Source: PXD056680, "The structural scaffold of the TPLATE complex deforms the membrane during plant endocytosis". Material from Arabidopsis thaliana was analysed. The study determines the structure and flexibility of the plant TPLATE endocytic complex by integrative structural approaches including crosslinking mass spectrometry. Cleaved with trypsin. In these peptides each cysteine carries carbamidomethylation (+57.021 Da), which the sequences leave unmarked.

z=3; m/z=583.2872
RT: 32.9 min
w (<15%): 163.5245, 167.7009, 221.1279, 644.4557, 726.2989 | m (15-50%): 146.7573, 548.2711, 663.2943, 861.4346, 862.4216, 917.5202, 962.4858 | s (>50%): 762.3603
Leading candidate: ASSAAAAANATVVDSNAEK (very likely, 90%)
Mods: none
Molecular formula: C70H118N22O30
Explained intensity: 64%
Cleavages seen: 5 of 18
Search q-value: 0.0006
Residues the ladder does not order: A1-A10, S15-K19
Identified fragments: 548.2711 y5+ | 663.2943 y6+ | 762.3603 y7+ | 861.4346 y8+ | 962.4858 y9+